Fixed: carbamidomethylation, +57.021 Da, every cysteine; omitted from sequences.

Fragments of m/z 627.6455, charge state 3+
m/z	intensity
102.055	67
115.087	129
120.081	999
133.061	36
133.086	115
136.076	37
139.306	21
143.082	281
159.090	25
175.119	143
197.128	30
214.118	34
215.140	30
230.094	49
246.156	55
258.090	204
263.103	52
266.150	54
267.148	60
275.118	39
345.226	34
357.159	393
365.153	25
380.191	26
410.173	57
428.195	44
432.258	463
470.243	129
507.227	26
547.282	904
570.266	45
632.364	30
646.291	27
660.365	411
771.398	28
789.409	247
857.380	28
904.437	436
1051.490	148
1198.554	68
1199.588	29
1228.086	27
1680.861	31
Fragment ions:
| m/z | ion |
|---|---|
| 102.055 | Imm-E |
| 115.087 | a2 |
| 120.081 | Imm-F |
| 143.082 | b2 |
| 175.119 | y1 |
| 214.118 | b3 |
| 230.094 | int. PC-CO |
| 246.156 | y2 |
| 258.090 | int. PC |
| 263.103 | int. FD |
| 345.226 | y3 |
| 357.159 | int. PCV |
| 410.173 | int. FFD |
| 428.195 | int. APCV |
| 432.258 | y4 |
| 470.243 | int. PCVL |
| 547.282 | y5 |
| 570.266 | b6 |
| 660.365 | y6 |
| 771.398 | y7-H2O |
| 789.409 | y7 |
| 904.437 | y8 |
| 1051.490 | y9 |
| 1198.554 | y10 |
Possible sequences:
#1 AAAPCVLFFDELDSVAR (0.99)
Molecular formula: C84H129N21O26S
Monoisotopic mass: 1879.9138 Da
Error: +0.4 ppm
Share of listed intensity explained: 89%
Cleavages seen: 13 of 16
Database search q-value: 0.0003
Taxon: Trypanosoma brucei
Neutral mass: 1879.915 Da

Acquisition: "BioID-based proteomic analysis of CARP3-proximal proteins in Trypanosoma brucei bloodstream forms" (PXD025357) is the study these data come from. The sample originates from Trypanosoma brucei. Protein digestion was performed with trypsin. The instrument used was Q Exactive. Note that fragments of known charge are reported as if singly charged.